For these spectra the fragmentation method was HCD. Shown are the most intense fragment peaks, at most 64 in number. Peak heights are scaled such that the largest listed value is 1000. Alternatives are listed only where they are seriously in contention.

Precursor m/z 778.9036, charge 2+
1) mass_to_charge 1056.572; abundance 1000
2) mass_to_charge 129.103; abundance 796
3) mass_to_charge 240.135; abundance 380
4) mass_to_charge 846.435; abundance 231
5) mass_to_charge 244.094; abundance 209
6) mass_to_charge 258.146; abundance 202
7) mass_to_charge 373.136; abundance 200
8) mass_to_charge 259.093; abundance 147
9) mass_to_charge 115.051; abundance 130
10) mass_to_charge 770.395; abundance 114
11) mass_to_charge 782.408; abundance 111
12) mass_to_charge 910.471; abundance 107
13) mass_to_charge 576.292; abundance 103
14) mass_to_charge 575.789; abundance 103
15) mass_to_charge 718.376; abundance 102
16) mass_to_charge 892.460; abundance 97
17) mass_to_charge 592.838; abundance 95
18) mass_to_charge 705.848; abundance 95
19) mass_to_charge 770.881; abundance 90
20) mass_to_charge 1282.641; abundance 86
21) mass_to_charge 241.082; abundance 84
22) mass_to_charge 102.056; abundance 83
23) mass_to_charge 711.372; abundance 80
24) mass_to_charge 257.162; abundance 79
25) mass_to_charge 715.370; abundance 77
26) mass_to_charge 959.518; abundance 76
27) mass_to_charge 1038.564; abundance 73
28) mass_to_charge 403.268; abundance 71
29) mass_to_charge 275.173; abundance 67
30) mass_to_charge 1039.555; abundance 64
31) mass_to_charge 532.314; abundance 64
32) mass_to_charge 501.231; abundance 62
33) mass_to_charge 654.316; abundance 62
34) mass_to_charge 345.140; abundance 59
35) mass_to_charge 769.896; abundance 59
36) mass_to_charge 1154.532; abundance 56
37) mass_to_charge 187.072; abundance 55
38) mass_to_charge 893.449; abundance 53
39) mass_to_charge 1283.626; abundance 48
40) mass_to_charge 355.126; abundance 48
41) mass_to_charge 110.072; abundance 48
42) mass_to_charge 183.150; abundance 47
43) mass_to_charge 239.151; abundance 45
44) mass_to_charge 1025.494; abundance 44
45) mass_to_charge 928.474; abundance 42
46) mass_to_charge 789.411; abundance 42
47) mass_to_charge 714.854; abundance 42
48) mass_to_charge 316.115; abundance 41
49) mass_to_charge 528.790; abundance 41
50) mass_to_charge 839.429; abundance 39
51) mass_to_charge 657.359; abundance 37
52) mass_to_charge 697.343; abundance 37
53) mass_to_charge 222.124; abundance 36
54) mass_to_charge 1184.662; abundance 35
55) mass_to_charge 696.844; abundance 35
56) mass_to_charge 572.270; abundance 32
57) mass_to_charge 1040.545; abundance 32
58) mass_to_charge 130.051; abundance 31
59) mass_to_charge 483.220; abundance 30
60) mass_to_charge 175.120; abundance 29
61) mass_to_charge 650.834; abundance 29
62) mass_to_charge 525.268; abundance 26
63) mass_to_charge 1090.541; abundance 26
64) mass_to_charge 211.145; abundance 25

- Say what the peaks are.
  275.173 y2 +QK, 403.268 y3 +K, 532.314 y4 +E, 718.376 y6 +GE, 789.411 y7 +A, 846.435 y8 +G, 959.518 y9 +I, 1056.572 y10 +P, 528.790 y10²⁺, 1184.662 y11 +K, 592.838 y11²⁺, 657.359 y12²⁺ +E, 115.051 b2 +GG, 244.094 b3 +E, 373.136 b4 +E, 501.231 b5 +K, 711.372 b7 +PI, 839.429 b9 +GA, 1025.494 b11 +GE, 1154.532 b12 +E, 1282.641 b13 +K, 705.848 b14²⁺ +Q, 129.103 y1-H2O, 257.162 y2-H2O, 258.146 y2-NH3, 1038.564 y10-H2O, 1039.555 y10-NH3, 355.126 b4-H2O, 483.220 b5-H2O, 696.844 b14-H2O²⁺, 697.343 b14-NH3²⁺, 345.140 a4, 769.896 precursor-H2O²⁺, 770.395 precursor-NH3²⁺, 183.150 internal PI-CO, 187.072 internal GE, 211.145 internal PI, 241.082 internal EE-H2O, 259.093 internal EE, 316.115 internal GEE, 525.268 internal PIGAGE, 102.056 E immonium

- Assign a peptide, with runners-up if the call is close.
  GGEEKPIGAGEEKQK
Match confidence: 0.99
Other contenders: none close

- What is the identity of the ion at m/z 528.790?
  m/z 528.790, ion y10²⁺, the last 10 residues (PIGAGEEKQK), charge 2+.